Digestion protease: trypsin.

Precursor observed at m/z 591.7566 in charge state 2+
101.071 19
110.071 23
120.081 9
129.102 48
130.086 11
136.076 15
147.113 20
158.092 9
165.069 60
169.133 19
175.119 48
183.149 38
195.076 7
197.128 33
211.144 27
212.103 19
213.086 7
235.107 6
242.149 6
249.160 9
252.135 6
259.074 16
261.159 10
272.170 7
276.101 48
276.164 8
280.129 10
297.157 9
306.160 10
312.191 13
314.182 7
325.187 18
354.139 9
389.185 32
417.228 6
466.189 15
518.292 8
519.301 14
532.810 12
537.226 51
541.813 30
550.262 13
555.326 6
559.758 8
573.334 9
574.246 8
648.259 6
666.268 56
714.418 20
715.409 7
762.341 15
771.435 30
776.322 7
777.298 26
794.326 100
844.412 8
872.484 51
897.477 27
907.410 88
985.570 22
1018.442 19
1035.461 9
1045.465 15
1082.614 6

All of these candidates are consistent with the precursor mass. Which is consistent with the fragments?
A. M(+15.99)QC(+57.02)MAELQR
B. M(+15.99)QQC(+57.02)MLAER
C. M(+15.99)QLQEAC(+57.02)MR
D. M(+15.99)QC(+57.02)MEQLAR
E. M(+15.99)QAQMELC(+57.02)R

Candidate C: M(+15.99)QLQEAC(+57.02)MR. Matching b and y ions: 4 for A, 4 for B, 10 for C, 4 for D and 4 for E.

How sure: firm, 99%
Fragment assignments:
175.12 → y1
306.16 → y2
466.19 → y3
537.23 → y4
666.27 → y5
794.33 → y6
907.41 → y7
1035.46 → y8
276.10 → b2
389.19 → b3
158.09 → y1-NH3
648.26 → y5-H2O
776.32 → y6-H2O
777.30 → y6-NH3
1018.44 → y8-NH3
212.10 → b2-CH4SO
259.07 → b2-NH3
325.19 → b3-CH4SO
559.76 → precursor-CH4SO^2
242.15 → QL internal
101.07 → Imm-Q